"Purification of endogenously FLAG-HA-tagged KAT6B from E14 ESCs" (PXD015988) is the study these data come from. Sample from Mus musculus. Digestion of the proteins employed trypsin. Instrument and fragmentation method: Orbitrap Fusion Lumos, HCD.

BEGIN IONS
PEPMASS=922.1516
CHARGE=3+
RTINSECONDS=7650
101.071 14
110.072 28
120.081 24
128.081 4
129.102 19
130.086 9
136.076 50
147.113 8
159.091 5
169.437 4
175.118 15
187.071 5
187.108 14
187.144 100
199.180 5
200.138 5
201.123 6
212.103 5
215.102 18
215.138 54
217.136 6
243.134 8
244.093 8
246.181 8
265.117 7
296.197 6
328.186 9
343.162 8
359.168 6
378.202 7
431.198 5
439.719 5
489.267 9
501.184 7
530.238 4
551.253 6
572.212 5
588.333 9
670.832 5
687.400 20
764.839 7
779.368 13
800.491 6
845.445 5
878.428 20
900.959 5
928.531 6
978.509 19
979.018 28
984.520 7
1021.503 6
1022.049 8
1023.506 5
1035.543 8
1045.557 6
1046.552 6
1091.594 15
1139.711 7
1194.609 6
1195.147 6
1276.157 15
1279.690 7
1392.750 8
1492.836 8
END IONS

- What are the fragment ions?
  - y1, 147.113
- y2, 246.181
- y4, 489.267
- y5, 588.333
- y6, 687.400
- y7, 800.491
- y8, 928.531
- y9, 1091.594
- y11, 1279.690
- y12, 1392.750
- y18(2+), 1022.049
- b2, 215.138
- b3, 378.202
- y1-H2O, 129.102
- y1-NH3, 130.086
- a2, 187.144
- internal-DA, 187.071
- internal-DV-CO, 187.108
- internal-DV, 215.102
- internal-QD, 244.093
- internal-YT, 265.117
- internal-VQD, 343.162
- immonium Q, 101.071
- immonium H, 110.072
- immonium F, 120.081
- immonium Y, 136.076

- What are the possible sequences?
  TLYTQDAPFHVVITSYQLVVQDVK, 99%

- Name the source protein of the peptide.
  Chromatin-remodeling ATPase INO80 (Ino80, Q6ZPV2), residues 618 to 641.

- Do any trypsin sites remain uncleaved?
  Zero missed sites.